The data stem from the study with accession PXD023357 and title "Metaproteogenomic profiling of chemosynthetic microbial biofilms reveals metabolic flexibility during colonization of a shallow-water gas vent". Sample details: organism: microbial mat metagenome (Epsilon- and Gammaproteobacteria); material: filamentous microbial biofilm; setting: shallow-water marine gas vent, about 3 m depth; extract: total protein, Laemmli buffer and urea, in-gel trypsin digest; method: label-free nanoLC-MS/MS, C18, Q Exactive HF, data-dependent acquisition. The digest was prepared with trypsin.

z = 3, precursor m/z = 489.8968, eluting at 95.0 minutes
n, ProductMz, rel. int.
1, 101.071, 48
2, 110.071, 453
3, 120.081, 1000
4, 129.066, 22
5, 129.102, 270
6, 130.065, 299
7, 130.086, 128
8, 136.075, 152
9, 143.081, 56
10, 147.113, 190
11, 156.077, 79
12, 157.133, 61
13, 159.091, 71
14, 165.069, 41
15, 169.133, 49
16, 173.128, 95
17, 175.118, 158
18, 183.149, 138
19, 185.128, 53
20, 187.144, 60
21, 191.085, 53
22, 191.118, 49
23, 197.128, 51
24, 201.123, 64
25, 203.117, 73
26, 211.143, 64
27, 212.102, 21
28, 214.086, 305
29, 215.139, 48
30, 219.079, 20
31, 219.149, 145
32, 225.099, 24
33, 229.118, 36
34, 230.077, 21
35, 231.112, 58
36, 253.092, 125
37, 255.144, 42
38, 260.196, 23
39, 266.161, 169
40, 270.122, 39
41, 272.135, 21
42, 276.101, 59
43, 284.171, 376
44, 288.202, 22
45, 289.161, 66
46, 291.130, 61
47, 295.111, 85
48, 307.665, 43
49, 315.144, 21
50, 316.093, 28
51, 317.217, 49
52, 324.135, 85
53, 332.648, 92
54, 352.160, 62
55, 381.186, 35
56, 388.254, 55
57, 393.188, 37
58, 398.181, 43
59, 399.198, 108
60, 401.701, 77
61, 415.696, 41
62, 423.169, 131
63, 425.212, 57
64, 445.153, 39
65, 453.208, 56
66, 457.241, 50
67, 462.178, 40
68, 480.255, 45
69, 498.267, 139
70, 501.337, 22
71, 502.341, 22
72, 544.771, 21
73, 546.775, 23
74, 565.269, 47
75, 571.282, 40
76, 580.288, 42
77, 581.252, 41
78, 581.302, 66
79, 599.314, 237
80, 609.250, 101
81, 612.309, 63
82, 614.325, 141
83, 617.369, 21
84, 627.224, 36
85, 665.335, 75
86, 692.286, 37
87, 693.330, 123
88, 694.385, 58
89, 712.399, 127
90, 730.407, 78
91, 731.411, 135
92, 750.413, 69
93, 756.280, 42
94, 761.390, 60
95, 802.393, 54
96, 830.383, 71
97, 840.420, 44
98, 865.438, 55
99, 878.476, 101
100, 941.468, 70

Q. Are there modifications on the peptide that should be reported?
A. Yes (oxidation on M2 and oxidation on M5).

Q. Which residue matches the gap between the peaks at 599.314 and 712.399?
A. It works out to 113.085, which fits leucine or isoleucine (L/I) (residue mass 113.084).

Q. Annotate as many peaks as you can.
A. 101.071 -> imm(Q), 110.071 -> imm(H), 120.081 -> imm(F), 129.102 -> y1-H2O, 130.086 -> y1-NH3, 147.113 -> y1, 159.091 -> imm(W), 231.112 -> b2-CH4SO, 266.161 -> y2-H2O, 284.171 -> y2, 295.111 -> b2, 352.160 -> int. VDH, 381.186 -> y3-H2O, 399.198 -> y3, 423.169 -> b3, 453.208 -> int. TVDH, 462.178 -> int. M(+15.99)QW, 480.255 -> y4-H2O, 498.267 -> y4, 581.252 -> a4, 581.302 -> y5-H2O, 599.314 -> y5, 609.250 -> b4, 692.286 -> b5-CH4SO, 694.385 -> y6-H2O, 712.399 -> y6, 756.280 -> b5

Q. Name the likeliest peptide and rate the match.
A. FM(+15.99)QWM(+15.99)LTVDHK (prob. 99%)

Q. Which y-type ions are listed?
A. y1, y2, y3, y4, y5 and y6.

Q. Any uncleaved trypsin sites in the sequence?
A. No missed sites.

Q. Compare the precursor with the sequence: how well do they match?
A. Error in ppm: 0.0 (calculated m/z 489.8968).